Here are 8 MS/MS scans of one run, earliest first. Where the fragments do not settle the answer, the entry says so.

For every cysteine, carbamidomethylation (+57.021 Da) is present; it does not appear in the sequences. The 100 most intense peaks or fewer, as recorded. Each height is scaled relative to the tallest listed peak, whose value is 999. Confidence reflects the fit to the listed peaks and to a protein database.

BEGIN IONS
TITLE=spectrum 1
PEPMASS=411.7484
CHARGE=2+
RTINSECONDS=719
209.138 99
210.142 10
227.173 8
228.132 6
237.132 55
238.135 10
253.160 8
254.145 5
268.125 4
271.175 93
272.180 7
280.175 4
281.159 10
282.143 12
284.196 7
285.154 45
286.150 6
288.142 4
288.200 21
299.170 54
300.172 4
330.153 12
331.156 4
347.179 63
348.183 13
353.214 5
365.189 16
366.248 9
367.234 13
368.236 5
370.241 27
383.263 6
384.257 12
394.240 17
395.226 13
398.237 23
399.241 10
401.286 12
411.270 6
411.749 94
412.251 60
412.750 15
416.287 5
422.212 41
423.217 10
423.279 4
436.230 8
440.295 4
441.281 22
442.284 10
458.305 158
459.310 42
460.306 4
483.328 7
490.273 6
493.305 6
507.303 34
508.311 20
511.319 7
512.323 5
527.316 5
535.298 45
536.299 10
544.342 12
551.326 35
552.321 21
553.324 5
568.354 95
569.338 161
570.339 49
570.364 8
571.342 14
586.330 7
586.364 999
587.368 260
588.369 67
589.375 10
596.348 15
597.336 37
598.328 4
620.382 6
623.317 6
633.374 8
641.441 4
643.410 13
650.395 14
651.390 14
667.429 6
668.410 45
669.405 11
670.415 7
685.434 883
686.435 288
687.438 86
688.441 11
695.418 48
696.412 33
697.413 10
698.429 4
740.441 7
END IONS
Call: HVQGILR, almost certain, 99%
Mods: none
Calculated mass: 821.4872 Da
Mass error: -6.0 ppm
Peak annotations: 288.20 y_2, 401.29 y_3, 458.31 y_4, 586.36 y_5, 685.43 y_6, 237.13 b_2, 365.19 b_3, 422.21 b_4, 535.30 b_5, 271.18 y_2-NH3, 384.26 y_3-NH3, 440.30 y_4-H2O, 441.28 y_4-NH3, 569.34 y_5-NH3, 668.41 y_6-NH3, 347.18 b_3-H2O, 209.14 a_2, 507.30 a_5, 411.75 prec²⁺, 227.17 internal-IL, 228.13 internal-VQ, 284.20 internal-GIL, 285.15 internal-VQG, 299.17 internal-QGI, 398.24 internal-VQGI, 412.25 internal-QGIL, 210.14 a_2 13C, 238.14 b_2 13C, 272.18 y_2-NH3 13C, 300.17 internal-QGI 13C, 348.18 b_3-H2O 13C, 399.24 internal-VQGI 13C, 423.22 b_4 13C, 442.28 y_4-NH3 13C, 459.31 y_4 13C, 536.30 b_5 13C, 570.34 y_5-NH3 13C, 571.34 y_5-NH3 13C2, 587.37 y_5 13C, 588.37 y_5 13C2, 589.38 y_5 13C3, 686.44 y_6 13C, 687.44 y_6 13C2, 688.44 y_6 13C3

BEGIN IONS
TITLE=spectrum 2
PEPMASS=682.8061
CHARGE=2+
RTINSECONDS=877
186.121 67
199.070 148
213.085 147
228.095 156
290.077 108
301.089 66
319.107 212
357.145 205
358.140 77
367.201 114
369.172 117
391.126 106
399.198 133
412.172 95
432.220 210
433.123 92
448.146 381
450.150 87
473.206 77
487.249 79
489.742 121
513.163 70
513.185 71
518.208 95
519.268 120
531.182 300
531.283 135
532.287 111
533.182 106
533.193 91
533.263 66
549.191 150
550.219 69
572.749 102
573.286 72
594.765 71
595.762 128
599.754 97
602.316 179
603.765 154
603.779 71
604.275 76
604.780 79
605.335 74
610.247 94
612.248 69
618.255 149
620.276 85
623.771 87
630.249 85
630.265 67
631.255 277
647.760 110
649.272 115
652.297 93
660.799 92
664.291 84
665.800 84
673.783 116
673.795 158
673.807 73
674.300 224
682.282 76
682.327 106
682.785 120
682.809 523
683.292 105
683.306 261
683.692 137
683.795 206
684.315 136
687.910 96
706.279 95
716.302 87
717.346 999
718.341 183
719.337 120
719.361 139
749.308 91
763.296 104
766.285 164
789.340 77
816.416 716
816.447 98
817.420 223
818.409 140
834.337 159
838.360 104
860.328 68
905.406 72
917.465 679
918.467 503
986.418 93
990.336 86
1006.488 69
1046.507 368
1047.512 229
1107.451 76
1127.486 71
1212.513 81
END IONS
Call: TGCETVDAVQER, almost certain, 99%
Mods: only the fixed ones
Calculated mass: 1363.6038 Da
Mass error: -4.5 ppm
Peak annotations: 432.22 y_3, 531.28 y_4, 602.32 y_5, 717.35 y_6, 816.42 y_7, 917.47 y_8, 1046.51 y_9, 603.78 y_10²⁺, 319.11 b_3, 448.15 b_4, 549.19 b_5, 763.30 b_7, 834.34 b_8, 594.77 y_10-H2O²⁺, 623.77 y_11-NH3²⁺, 531.18 b_5-H2O, 630.25 b_6-H2O, 673.81 prec-H2O²⁺, 674.30 prec-NH3²⁺, 682.81 prec²⁺, 290.08 internal-CE, 391.13 internal-CET, 604.28 y_10²⁺ 13C, 604.78 y_10²⁺ 13C2, 683.31 prec²⁺ 13C, 817.42 y_7 13C, 918.47 y_8 13C, 1047.51 y_9 13C

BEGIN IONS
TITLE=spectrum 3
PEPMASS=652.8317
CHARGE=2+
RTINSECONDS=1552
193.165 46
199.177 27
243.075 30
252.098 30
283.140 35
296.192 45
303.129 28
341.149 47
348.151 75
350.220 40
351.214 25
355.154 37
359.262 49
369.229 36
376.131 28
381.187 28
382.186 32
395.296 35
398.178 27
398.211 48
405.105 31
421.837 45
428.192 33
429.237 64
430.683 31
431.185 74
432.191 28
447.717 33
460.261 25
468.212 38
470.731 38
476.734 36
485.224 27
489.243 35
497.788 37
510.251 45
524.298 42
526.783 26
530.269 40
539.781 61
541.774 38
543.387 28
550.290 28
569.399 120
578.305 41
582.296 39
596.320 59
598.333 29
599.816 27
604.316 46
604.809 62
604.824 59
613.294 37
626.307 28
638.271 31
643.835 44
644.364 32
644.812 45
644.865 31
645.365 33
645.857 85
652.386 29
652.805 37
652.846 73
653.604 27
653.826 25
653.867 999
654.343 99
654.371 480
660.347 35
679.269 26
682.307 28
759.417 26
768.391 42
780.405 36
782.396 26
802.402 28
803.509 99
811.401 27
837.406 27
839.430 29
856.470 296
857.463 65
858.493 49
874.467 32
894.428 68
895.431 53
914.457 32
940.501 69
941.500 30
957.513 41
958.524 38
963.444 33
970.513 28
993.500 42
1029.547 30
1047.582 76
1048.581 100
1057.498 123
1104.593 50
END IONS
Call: EAFTPVVYHNK, almost certain, 99%
Mods: none
Calculated mass: 1303.6561 Da
Mass error: -5.5 ppm
Peak annotations: 398.21 y_3, 660.35 y_5, 759.42 y_6, 856.47 y_7, 957.51 y_8, 1104.59 y_9, 348.15 b_3, 381.19 y_3-NH3, 839.43 y_7-NH3, 940.50 y_8-NH3, 431.19 b_4-H2O, 643.84 prec-H2O²⁺, 432.19 b_4-H2O 13C, 941.50 y_8-NH3 13C, 958.52 y_8 13C

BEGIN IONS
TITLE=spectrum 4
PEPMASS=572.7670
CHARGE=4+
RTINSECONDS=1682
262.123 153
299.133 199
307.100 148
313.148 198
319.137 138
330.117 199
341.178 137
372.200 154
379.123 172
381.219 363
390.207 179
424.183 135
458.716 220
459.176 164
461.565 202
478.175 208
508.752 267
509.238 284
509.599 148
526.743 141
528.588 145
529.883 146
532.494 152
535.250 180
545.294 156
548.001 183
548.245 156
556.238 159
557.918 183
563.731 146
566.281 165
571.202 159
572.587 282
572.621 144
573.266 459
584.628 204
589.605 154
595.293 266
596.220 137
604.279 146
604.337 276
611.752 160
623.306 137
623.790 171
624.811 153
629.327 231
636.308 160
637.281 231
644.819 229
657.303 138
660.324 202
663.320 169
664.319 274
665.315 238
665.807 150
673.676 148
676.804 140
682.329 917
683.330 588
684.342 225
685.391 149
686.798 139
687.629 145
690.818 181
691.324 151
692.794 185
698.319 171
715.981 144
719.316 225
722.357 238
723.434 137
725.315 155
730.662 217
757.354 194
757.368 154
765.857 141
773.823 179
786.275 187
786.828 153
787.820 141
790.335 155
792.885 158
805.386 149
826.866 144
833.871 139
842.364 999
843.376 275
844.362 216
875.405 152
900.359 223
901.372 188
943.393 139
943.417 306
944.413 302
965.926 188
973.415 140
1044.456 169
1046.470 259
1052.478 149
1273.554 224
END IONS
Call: VPYYINHQTQTTCWDHPK, highly likely, 90%
Mods: only the fixed ones
Calculated mass: 2287.0480 Da
Mass error: -4.0 ppm
Peak annotations: 381.22 y_3, 682.33 y_5, 842.36 y_6, 943.42 y_7, 1044.46 y_8, 1273.55 y_10, 637.28 y_10²⁺, 826.87 y_13²⁺, 1046.47 y_16²⁺, 548.00 y_17⁴⁺, 664.32 y_5-H2O, 692.79 y_11-NH3²⁺, 683.33 y_5 13C, 944.41 y_7 13C

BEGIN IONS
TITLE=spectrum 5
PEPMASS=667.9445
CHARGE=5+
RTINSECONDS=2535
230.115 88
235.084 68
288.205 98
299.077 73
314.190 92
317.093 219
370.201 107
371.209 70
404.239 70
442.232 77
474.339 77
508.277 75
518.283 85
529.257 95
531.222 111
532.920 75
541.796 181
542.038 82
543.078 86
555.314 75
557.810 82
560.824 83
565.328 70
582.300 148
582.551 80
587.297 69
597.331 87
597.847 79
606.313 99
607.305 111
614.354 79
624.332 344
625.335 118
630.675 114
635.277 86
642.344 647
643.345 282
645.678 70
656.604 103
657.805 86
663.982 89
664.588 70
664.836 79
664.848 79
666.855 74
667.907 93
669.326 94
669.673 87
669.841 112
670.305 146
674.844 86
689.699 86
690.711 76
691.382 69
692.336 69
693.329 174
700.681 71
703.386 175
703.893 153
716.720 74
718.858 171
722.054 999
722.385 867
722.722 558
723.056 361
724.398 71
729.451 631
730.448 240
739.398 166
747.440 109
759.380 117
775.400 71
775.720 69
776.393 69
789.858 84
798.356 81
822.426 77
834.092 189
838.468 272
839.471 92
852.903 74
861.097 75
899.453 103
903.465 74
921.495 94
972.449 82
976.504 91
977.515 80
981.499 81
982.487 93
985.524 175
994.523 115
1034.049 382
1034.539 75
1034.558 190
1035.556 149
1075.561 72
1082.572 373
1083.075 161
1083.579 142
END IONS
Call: QAILESPVSSCPPELANHPDAQHKPGTILTK, highly likely, 90%
Mods: only the fixed ones
Calculated mass: 3334.6980 Da
Mass error: -3.6 ppm
Peak annotations: 729.45 y_7, 703.39 y_13²⁺, 985.52 y_18²⁺, 1034.05 y_19²⁺, 689.70 y_19³⁺, 1082.57 y_20²⁺, 722.05 y_20³⁺, 775.40 y_21³⁺, 555.31 b_5, 642.34 b_6, 739.40 b_7, 838.47 b_8, 976.50 y_18-H2O²⁺, 624.33 b_6-H2O, 994.52 b_10-H2O, 614.35 a_6, 508.28 internal-PPELA, 531.22 internal-PVSSC, 625.34 b_6-H2O 13C, 643.35 b_6 13C, 703.89 y_13²⁺ 13C, 722.39 y_20³⁺ 13C, 722.72 y_20³⁺ 13C2, 723.06 y_20³⁺ 13C3, 839.47 b_8 13C, 1034.56 y_19²⁺ 13C, 1083.08 y_20²⁺ 13C, 1083.58 y_20²⁺ 13C2

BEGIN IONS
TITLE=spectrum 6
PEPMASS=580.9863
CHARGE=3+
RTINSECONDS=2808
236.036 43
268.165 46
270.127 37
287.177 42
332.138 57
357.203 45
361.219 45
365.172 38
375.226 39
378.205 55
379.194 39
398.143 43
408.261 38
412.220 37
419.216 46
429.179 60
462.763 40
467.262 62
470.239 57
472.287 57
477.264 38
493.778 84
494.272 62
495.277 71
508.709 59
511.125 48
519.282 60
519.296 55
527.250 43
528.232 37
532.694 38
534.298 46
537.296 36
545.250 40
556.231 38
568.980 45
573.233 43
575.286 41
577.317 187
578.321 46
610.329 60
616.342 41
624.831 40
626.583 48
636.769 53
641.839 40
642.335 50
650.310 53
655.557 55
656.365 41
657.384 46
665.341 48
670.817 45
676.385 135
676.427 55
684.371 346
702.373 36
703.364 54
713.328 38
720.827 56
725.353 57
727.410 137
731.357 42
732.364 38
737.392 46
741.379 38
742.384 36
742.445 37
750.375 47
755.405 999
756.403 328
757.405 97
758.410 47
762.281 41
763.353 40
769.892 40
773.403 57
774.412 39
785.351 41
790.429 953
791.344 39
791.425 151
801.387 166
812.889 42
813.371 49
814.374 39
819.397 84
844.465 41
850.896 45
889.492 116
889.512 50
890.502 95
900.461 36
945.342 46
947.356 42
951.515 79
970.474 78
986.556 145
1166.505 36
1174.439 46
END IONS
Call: FIIYAFPMLNITAAR, about even, 50%
Peak annotations: 889.49 y_8, 986.56 y_9, 493.78 y_9²⁺, 684.37 y_12²⁺, 494.27 y_13³⁺, 755.41 b_6, 519.30 b_4-H2O, 737.39 b_6-H2O, 756.40 b_6 13C, 757.41 b_6 13C2, 758.41 b_6 13C3, 890.50 y_8 13C

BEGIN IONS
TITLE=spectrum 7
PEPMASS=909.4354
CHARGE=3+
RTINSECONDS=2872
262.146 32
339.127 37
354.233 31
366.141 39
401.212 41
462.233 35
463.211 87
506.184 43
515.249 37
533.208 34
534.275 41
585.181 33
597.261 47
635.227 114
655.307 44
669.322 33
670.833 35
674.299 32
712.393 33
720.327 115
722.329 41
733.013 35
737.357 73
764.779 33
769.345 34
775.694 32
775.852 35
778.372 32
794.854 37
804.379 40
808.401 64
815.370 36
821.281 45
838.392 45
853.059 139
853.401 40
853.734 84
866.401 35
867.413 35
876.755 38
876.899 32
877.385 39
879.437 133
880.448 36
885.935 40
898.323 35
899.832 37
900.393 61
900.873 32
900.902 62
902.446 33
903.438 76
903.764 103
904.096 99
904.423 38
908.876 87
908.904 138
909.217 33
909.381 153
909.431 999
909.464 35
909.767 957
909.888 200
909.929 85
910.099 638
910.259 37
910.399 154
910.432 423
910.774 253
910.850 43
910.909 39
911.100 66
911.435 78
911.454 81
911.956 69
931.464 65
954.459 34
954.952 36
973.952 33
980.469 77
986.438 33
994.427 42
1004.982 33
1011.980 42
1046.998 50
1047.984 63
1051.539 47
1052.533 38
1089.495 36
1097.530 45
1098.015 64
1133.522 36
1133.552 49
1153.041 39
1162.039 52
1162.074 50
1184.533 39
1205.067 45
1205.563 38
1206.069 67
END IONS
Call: VAFSGATACVAHVDGVDLHVANTGDSR, highly likely, 90%
Mods: only the fixed ones
Calculated mass: 2725.2878 Da
Mass error: -1.3 ppm
Peak annotations: 720.33 y_7, 670.83 y_13²⁺, 931.46 y_18²⁺, 1047.00 y_20²⁺, 1097.53 y_21²⁺, 1205.07 y_24²⁺, 462.23 b_5, 885.94 b_18²⁺, 954.46 b_19²⁺, 1051.54 y_10-H2O, 1153.04 y_23-NH3²⁺, 903.44 prec-H2O³⁺, 1205.56 y_24²⁺ 13C, 1206.07 y_24²⁺ 13C2

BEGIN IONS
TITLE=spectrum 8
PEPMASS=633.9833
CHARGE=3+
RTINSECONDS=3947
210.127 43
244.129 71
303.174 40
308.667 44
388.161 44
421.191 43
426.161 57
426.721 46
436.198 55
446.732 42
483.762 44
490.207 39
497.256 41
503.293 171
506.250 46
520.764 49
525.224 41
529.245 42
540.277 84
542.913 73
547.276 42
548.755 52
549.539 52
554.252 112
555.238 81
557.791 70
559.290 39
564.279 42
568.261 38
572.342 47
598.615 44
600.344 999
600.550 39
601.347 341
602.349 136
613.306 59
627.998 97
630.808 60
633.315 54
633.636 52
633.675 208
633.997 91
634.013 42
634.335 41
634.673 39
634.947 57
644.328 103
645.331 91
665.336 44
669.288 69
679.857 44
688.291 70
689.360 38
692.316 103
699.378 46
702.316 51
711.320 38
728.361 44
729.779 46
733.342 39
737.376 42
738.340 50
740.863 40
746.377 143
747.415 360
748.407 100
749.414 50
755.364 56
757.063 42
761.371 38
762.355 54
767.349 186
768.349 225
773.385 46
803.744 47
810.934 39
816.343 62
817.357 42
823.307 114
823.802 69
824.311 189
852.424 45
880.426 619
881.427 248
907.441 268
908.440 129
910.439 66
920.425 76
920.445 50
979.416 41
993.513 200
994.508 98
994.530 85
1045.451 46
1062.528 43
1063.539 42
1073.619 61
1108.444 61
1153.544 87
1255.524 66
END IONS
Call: AWEHSVGIICFPSLQR, highly likely, 90%
Mods: only the fixed ones
Calculated mass: 1898.9461 Da
Mass error: -9.5 ppm
Peak annotations: 303.17 y_2, 503.29 y_4, 600.34 y_5, 747.42 y_6, 907.44 y_7, 767.35 b_7, 880.43 b_8, 993.51 b_9, 497.26 b_9²⁺, 1153.54 b_10, 679.86 y_12-H2O²⁺, 692.32 b_6-H2O, 568.26 b_10-H2O²⁺, 244.13 internal-SVG, 421.19 internal-ICF, 601.35 y_5 13C, 602.35 y_5 13C2, 881.43 b_8 13C, 908.44 y_7 13C, 994.51 b_9 13C

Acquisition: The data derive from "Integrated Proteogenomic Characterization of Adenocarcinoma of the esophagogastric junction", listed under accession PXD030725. The origin of the sample is Homo sapiens. The peptides come from proteins digested with trypsin. What were the spectra measured on? autoflex.